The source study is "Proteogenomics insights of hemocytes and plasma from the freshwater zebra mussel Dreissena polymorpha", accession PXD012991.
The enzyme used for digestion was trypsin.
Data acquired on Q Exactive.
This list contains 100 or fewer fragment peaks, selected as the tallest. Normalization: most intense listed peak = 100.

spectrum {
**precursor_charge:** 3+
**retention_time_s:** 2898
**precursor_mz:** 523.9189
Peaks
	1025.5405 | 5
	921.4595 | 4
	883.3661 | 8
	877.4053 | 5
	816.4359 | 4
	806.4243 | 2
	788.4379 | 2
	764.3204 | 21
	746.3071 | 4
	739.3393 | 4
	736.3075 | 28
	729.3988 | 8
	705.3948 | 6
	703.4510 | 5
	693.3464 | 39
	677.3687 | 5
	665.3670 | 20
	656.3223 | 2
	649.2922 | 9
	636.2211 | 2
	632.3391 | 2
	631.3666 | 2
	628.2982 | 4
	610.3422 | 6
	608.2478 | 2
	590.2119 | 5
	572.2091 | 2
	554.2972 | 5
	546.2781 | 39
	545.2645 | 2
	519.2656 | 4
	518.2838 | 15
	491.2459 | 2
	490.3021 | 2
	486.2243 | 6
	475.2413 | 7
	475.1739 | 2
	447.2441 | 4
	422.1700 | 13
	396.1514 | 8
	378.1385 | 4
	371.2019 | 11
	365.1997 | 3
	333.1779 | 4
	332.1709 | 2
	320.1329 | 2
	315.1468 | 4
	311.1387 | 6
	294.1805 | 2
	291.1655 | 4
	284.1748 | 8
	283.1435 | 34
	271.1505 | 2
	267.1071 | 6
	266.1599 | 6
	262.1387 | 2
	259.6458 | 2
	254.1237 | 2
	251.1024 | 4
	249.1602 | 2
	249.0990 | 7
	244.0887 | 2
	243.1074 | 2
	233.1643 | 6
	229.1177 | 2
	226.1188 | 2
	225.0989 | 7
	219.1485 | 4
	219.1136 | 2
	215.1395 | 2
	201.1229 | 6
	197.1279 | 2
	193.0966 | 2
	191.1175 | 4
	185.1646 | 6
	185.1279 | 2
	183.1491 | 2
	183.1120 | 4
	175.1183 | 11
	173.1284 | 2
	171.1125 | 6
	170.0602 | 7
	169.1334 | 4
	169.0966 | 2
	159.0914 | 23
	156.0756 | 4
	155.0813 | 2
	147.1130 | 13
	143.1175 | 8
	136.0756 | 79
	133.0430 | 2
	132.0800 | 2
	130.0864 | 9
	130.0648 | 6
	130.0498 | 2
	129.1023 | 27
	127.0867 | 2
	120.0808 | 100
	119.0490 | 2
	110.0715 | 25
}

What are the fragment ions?
* 110.0715 = immonium H
* 120.0808 = immonium F
* 129.1023 = y1-H2O
* 130.0864 = y1-NH3
* 136.0756 = immonium Y
* 147.1130 = y1
* 156.0756 = b3-NH3^2
* 191.1175 = internal FA-CO
* 219.1136 = internal FA
* 225.0989 = internal SH
* 229.1177 = b4-H2O^2
* 254.1237 = b2-NH3
* 266.1599 = y2-H2O
* 271.1505 = b2
* 284.1748 = y2
* 371.2019 = y3
* 447.2441 = a4
* 475.2413 = b4
* 486.2243 = y4
* 518.2838 = a5
* 546.2781 = b5
* 649.2922 = y5
* 693.3464 = b6
* 746.3071 = y6-H2O
* 764.3204 = y6
* 806.4243 = b7
* 877.4053 = y7
* 921.4595 = b8

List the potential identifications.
{"NRGFAFLDYDSHK": "99%"}

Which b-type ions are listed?
b2, b4, b5, b6, b7 and b8.

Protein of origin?
RRM domain-containing protein (DPMN_042834, A0A9D4HZ43), residues 283 to 295.